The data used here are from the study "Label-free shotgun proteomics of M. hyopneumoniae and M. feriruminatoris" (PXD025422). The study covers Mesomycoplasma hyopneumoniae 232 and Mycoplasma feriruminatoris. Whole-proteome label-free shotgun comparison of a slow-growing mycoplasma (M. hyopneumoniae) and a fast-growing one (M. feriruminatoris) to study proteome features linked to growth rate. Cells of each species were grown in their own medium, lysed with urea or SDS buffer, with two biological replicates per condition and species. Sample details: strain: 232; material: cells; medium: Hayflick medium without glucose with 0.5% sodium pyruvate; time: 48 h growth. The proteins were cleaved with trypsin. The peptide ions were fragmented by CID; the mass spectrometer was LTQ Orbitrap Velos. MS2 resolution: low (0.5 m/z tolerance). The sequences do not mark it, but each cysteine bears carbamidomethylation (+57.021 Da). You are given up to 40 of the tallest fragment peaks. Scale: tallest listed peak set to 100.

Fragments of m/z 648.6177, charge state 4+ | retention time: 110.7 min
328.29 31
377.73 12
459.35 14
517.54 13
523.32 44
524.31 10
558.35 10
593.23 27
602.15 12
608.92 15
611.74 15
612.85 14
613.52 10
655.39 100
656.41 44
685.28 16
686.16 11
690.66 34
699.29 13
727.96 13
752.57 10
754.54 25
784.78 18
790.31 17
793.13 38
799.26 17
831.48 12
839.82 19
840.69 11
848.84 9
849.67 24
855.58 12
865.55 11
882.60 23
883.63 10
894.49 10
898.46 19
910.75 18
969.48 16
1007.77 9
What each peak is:
m/z 328.29: y(7) 2+
m/z 459.35: y(5)
m/z 523.32: b(6)
m/z 524.31: b(6) iso1
m/z 558.35: y(6)
m/z 655.39: y(7)
m/z 656.41: y(7) iso1
m/z 754.54: y(8)
m/z 793.13: y(15) 2+
m/z 799.26: b(16) 2+
m/z 849.67: y(16) 2+
m/z 855.58: b(17) 2+
m/z 865.55: y(9)-NH3
m/z 882.60: y(9)
m/z 883.63: y(9) iso1
m/z 894.49: b(10)
m/z 910.75: b(18)-H2O 2+
m/z 1007.77: b(11)
Top hit: AAPIAVGSQVINTLNFLQVPVGPSAK [90%]
Molecular formula: C118H195N31O34
Calculated mass: 2590.4483 Da
Precursor mass error: -2.5 ppm
Intensity explained: 58%
Cleavages seen: 9 of 25
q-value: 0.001
Observed mass: 2590.442 Da